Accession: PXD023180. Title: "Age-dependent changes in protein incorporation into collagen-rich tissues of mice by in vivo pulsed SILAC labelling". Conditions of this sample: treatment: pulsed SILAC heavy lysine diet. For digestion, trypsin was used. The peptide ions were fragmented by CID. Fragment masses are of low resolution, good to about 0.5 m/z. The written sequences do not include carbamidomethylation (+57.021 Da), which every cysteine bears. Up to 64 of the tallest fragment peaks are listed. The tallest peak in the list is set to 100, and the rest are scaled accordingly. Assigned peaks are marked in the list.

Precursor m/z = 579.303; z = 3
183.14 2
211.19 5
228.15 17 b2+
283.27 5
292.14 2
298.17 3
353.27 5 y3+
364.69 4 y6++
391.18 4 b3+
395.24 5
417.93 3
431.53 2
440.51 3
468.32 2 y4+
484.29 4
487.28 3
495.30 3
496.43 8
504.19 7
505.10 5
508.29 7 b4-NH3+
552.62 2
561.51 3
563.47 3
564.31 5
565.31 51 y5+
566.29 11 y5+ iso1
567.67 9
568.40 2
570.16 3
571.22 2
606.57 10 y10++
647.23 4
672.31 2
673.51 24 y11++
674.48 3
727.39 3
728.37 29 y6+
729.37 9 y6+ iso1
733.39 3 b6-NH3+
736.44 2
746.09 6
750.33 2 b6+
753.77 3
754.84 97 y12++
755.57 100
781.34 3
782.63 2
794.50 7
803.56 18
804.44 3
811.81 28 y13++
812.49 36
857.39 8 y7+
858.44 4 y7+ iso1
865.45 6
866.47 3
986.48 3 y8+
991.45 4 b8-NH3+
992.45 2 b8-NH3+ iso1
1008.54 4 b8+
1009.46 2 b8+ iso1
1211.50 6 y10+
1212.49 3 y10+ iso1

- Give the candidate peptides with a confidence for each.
  LNYK[+6.0201]PQEEYPDLSK[+6.0201]
ID confidence: 0.99

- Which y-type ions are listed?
  y3, y4, y5, y6, y7, y8, y10, y11, y12 and y13.

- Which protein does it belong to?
  Creatine kinase M-type (Ckm, P07310), residues 12 to 25.

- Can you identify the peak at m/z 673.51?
  Peak m/z 673.51 -> y11++: the last 11 residues (KPQEEYPDLSK), charge 2+.

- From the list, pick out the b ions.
  b2, b3, b6 and b8.